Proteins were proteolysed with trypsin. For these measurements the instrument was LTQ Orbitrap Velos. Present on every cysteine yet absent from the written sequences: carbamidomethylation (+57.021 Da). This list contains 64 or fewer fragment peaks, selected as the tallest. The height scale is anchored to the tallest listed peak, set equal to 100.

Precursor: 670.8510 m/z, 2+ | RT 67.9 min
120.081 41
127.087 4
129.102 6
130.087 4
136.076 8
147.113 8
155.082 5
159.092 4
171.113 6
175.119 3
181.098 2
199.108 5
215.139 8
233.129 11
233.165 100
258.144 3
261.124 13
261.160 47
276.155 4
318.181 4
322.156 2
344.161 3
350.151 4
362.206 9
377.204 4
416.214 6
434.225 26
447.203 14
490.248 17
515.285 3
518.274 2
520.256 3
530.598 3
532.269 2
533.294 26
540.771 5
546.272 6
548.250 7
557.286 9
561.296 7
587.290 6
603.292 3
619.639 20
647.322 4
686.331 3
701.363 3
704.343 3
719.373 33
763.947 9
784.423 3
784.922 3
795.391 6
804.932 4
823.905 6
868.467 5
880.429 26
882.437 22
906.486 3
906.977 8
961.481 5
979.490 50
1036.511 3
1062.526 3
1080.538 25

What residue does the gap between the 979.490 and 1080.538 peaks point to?
The difference is 101.048, which corresponds to threonine (T), residue mass 101.048.

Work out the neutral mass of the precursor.
Mass (neutral) 1339.687 Da, computed as (m/z − 1.00728) × 2.

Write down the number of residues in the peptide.
The peptide is 11 residues long.

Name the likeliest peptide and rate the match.
* FITPYWVGTEK 0.99

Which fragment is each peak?
120.08: imm. F
129.10: y1-H2O
130.09: y1-NH3
136.08: imm. Y
147.11: y1
159.09: imm. W
171.11: internal TP-CO
181.10: internal TP-H2O
199.11: internal TP
215.14: internal IT
233.13: internal PY-CO
233.17: a2
258.14: y2-H2O
261.12: internal PY
261.16: b2
276.16: y2
322.16: internal YW-CO
350.15: internal YW
362.21: b3
377.20: y3
416.21: y4-H2O
434.23: y4
447.20: internal PYW
490.25: y8^2+
515.29: y5-H2O
533.29: y5
540.77: y9^2+
546.27: internal PYWV
548.25: internal TPYW
603.29: internal PYWVG
701.36: y6-H2O
704.34: internal PYWVGT
719.37: y6
882.44: y7
961.48: y8-H2O
979.49: y8
1062.53: y9-H2O
1080.54: y9

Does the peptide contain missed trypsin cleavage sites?
Count: 0.

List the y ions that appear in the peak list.
y1, y2, y3, y4, y5, y6, y7, y8 and y9.

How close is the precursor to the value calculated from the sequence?
The error is +4.6 ppm relative to the theoretical m/z of 670.8479.